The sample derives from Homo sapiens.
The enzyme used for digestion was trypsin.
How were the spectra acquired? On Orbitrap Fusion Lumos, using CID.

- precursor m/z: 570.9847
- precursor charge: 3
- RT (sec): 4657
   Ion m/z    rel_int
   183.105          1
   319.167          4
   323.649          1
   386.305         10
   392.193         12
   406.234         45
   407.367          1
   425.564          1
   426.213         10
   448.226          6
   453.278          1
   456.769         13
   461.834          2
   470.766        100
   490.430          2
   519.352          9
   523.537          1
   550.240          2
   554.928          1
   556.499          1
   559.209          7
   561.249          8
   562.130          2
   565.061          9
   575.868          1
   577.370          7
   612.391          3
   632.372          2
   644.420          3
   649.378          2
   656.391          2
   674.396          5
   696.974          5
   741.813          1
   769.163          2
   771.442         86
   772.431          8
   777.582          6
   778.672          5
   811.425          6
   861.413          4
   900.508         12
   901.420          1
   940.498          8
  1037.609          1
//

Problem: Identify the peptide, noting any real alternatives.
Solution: (tmt)-IFSPHEPILEGSR
Certainty: 99%
Alternative assignments: -

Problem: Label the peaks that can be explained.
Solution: y3+ (319.167), b5++ (406.234), y4+ (448.226), internal EPIL (453.278), b6++ (470.766), b3+ (577.370), b9++ (632.372), b4-H2O+ (656.391), b4+ (674.396), y7+ (771.442), y8+ (900.508), b6+ (940.498), b7+ (1037.609)